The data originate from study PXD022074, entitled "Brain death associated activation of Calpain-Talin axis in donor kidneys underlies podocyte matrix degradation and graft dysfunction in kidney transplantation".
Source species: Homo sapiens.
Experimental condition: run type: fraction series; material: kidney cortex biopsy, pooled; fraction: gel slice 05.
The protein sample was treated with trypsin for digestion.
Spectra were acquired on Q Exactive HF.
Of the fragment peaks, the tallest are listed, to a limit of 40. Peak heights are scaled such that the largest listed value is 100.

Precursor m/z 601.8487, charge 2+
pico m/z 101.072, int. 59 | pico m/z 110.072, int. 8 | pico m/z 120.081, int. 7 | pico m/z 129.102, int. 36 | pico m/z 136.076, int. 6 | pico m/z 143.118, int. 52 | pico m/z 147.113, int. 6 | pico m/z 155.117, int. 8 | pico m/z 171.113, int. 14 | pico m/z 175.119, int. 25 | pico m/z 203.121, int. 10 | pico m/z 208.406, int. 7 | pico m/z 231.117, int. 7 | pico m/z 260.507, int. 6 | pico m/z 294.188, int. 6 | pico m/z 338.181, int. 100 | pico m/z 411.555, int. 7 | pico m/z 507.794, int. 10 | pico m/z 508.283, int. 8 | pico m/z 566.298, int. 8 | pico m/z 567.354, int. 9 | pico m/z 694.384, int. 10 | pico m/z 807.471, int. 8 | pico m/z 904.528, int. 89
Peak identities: y2+ (338.181) | y7+ (904.528) | Imm-Q (101.072) | a2+ (143.118) | y1+ (175.119) | b2+ (171.113) | y5+ (694.384) | y8-H2O++ (507.794) | PLKLD internal (567.354) | y8-NH3++ (508.283) | y4+ (566.298) | y6+ (807.471) | Imm-Y (136.076)
Peptide matches: {"GLQPLKLDYR": "99%"}
Modifications: none
Chemical formula: C55H91N15O15
Monoisotopic mass: 1201.6819 Da
Mass error: +0.8 ppm
Share of listed intensity explained: 79%
Bonds covered: 7 of 9
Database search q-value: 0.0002
From protein: Protein scribble homolog (SCRIB, Q14160)
Protein positions: 1260-1269
Protein's organism: Homo sapiens
Measured neutral mass: 1201.683 Da
Residues the ladder does not order: G1-L2, L7-D8